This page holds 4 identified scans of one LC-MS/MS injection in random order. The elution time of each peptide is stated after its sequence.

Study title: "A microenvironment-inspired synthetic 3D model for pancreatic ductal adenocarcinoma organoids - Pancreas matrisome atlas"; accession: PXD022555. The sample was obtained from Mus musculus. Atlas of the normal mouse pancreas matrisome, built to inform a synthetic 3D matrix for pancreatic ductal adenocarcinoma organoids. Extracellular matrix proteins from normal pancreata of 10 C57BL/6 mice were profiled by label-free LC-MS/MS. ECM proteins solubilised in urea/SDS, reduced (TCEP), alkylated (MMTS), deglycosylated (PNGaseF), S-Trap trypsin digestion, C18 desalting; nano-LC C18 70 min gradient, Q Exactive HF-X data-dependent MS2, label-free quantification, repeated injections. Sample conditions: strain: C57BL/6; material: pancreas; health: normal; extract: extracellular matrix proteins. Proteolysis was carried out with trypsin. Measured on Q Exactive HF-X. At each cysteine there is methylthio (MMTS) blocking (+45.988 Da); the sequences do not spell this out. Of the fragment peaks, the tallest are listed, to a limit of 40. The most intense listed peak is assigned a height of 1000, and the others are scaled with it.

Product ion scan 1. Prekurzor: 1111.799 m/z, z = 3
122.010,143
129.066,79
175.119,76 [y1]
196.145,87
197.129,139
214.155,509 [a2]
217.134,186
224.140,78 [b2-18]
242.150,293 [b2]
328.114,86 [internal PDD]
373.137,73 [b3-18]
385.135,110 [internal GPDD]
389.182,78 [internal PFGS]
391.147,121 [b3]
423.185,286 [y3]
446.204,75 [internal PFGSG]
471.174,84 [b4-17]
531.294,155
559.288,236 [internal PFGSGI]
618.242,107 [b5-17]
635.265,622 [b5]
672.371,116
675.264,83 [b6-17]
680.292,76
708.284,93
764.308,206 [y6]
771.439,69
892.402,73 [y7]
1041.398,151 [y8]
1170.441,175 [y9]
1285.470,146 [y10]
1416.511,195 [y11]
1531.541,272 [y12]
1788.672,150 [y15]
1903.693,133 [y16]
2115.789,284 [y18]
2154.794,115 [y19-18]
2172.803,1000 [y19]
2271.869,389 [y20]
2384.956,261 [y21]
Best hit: QICPFGSGIIVGPDDSAVDMDECKEPDVCR (secure)
Eluted at 53.7 min

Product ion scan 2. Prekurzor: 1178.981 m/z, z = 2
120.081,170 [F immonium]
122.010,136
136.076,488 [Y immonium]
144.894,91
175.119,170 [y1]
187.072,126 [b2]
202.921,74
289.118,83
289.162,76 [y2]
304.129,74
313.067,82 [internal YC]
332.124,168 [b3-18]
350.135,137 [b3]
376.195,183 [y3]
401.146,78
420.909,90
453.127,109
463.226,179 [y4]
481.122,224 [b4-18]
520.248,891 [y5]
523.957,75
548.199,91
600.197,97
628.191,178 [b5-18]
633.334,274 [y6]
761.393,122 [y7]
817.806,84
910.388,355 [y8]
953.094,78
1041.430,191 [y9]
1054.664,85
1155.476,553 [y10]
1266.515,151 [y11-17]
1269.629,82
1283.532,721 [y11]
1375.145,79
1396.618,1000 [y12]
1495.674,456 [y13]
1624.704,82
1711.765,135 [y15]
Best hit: EGYCFSEVLQNMCQIGSSNR (secure)
Eluted at 54.4 min

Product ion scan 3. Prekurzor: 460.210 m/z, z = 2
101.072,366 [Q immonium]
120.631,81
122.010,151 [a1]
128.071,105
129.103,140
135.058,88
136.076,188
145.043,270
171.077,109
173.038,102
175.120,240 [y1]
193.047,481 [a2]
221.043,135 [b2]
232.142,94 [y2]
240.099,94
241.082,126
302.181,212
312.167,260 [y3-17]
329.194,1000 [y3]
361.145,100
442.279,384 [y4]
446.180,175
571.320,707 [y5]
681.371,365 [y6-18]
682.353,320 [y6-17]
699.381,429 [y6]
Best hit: CAQELPGR (secure)
Eluted at 31.0 min

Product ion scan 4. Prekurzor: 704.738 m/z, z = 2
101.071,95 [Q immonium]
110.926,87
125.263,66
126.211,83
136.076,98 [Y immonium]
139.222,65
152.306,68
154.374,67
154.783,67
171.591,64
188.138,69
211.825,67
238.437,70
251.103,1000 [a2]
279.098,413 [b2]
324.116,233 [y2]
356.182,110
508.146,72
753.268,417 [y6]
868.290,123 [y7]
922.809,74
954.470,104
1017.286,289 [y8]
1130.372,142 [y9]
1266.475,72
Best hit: DYLCDGQEDCR (secure)
Eluted at 45.1 min